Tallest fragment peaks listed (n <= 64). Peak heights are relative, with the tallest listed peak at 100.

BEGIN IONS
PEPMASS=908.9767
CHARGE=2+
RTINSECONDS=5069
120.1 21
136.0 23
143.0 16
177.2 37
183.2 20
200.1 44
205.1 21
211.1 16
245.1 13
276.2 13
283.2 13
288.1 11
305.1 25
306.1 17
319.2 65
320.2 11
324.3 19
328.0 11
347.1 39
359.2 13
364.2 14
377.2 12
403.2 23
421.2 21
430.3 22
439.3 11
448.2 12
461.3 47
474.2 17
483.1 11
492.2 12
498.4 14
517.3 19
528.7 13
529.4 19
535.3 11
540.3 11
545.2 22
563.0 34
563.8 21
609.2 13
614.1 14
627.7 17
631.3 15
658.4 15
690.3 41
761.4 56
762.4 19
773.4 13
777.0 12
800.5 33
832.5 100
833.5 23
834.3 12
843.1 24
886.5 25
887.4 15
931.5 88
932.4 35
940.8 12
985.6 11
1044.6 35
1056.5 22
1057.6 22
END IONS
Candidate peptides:
1) AAGFTDPLLVAANDGVGTK (0.99)
PTMs: none
Error: +1.2 ppm
Matched intensity: 54%
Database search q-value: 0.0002
Order not shown by the fragments: D6-L8, N13-D14, G15-V16, G17-K19
Peaks accounted for:
mz,ion
120.1,F immonium
143.0,b2
200.1,b3
305.1,y3
319.2,a4
347.1,b4
430.3,b5-H2O
448.2,b5
461.3,y5
535.3,a6
545.2,b6-H2O
690.3,y7
761.4,y8
762.4,y8 isotope
773.4,b8
832.5,y9
833.5,y9 isotope
886.5,b9
887.4,b9 isotope
931.5,y10
932.4,y10 isotope
985.6,b10
1044.6,y11
1056.5,b11

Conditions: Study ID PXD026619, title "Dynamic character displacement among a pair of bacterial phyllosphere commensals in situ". Organisms in this study: Rhizobium sp. Leaf68 and Sphingomonas sp. Leaf257. Cleavage enzyme: trypsin. The mass spectrometer used was Orbitrap Fusion, with HCD as the fragmentation method. Fragments were measured at unit resolution, so match them within 0.5 m/z.